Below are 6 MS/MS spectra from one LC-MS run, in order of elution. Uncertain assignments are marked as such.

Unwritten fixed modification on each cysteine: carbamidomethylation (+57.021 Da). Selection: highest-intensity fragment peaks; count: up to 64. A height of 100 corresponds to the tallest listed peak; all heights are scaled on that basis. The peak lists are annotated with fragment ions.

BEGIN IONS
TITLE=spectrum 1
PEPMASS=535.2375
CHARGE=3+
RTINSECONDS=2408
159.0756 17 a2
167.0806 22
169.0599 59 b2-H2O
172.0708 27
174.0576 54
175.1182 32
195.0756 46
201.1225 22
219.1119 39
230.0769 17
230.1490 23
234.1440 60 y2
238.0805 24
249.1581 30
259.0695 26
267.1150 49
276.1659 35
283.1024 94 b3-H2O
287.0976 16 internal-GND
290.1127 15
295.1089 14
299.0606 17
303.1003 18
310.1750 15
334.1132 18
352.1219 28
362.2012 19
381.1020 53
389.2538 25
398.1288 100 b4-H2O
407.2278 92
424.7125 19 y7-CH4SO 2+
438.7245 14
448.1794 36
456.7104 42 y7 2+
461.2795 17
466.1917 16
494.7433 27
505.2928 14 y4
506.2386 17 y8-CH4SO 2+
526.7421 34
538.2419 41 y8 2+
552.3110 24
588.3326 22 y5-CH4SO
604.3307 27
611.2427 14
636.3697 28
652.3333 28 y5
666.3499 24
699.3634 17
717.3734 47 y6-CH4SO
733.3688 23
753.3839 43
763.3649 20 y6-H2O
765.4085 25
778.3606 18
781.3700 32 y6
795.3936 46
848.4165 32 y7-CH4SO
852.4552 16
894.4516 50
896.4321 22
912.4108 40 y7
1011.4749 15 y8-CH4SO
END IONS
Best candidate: EGNDLYMEM[Oxidation]K[Methyl]ESK
Certainty: toss-up
Other candidates: EGNDLYMEM[Oxidation]KE[Methyl]SK (toss-up)

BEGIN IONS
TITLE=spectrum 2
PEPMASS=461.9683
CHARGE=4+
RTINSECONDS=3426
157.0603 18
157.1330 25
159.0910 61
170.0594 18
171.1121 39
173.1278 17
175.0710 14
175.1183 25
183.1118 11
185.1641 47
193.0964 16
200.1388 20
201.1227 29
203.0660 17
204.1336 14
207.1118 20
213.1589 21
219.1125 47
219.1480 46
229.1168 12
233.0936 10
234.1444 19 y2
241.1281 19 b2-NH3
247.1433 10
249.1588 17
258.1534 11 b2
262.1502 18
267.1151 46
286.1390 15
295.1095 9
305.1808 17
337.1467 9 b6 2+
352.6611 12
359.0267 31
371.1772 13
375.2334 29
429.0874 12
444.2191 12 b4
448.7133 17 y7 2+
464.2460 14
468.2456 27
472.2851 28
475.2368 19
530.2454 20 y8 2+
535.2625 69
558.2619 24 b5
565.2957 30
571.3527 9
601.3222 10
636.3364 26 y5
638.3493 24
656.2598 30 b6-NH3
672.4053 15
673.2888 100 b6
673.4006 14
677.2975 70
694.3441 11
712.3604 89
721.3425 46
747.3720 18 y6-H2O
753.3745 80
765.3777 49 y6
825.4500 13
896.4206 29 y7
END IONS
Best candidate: TREGNDLYMEMK[Methyl]ESK
Certainty: toss-up
Other candidates: TREGNDLYMEMKE[Methyl]SK (toss-up)

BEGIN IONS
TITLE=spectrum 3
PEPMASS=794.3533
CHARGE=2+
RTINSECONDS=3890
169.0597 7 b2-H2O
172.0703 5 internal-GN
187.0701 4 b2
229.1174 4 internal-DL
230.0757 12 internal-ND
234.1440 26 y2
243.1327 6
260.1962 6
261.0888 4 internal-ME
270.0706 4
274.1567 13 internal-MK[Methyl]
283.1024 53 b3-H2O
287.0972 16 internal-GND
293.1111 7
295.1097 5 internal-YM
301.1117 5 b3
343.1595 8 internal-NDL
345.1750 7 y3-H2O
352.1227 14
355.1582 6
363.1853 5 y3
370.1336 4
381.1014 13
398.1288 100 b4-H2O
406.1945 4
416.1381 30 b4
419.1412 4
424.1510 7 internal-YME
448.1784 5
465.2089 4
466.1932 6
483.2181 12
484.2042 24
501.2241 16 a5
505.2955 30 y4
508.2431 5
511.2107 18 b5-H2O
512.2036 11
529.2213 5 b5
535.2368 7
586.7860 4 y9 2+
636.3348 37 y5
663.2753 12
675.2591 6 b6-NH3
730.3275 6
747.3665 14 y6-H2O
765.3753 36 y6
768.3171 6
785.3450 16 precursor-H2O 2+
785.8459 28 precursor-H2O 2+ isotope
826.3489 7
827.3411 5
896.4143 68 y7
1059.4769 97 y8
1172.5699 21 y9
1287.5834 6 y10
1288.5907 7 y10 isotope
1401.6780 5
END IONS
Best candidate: EGNDLYMEMK[Methyl]ESK
Certainty: very likely
Other candidates: none
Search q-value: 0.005

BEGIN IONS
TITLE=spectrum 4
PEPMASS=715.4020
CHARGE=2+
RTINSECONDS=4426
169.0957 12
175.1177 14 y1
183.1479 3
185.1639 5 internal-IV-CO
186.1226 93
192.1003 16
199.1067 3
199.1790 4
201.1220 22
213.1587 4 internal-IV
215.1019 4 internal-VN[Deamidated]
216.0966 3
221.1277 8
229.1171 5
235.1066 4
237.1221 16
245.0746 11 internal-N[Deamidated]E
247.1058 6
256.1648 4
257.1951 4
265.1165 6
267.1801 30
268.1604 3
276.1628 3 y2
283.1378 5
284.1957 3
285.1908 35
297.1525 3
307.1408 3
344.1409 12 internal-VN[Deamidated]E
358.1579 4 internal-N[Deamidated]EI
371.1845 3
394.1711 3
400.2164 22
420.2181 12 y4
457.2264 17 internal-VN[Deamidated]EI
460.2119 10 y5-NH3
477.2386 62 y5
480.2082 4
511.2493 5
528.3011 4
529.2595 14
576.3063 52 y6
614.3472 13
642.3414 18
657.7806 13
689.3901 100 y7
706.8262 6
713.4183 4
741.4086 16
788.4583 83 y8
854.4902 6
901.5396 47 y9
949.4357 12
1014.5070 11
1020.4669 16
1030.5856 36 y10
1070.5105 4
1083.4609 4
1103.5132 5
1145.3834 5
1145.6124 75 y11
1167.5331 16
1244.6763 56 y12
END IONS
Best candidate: GQVN[Deamidated]EIVLVGGSTR
Certainty: very likely
Other candidates: none

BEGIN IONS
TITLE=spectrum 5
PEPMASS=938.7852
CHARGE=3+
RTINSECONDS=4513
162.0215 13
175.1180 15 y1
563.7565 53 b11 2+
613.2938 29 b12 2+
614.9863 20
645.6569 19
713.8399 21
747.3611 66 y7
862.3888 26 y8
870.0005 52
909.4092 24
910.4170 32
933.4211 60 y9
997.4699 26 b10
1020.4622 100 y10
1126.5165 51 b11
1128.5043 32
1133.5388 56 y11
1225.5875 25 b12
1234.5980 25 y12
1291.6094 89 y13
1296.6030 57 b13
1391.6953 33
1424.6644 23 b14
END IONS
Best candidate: AAARPVNDSDEVAQVGTISAN[Deamidated]GESEIGR
Certainty: very likely
Other candidates: none

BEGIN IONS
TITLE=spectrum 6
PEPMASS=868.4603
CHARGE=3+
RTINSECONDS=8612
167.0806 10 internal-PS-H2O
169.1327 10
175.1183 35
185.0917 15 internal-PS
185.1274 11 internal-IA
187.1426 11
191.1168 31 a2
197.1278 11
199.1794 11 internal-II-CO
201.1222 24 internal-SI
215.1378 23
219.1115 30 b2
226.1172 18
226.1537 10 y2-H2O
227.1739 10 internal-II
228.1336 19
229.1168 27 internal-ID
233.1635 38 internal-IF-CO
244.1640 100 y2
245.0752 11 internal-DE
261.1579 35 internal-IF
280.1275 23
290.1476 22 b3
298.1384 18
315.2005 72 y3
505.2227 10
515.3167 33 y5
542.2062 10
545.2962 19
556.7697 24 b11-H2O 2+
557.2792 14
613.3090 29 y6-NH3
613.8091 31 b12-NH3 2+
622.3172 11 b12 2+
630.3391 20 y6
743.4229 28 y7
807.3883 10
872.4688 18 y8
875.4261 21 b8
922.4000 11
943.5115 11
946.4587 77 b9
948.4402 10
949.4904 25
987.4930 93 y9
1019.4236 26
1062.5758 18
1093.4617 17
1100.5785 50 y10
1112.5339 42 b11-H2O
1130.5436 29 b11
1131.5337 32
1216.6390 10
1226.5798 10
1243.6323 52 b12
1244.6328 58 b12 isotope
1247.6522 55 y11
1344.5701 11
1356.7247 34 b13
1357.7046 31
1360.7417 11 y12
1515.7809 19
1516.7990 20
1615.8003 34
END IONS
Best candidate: AFAEAEK[Methyl]NAPSIIFIDEIDSIAPK
Certainty: long shot
Other candidates: AFAE[Methyl]AEKNAPSIIFIDEIDSIAPK (long shot); AFAEAE[Methyl]KNAPSIIFIDEIDSIAPK (long shot)

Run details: The peptides come from proteins digested with trypsin. The peptides were measured on Q Exactive.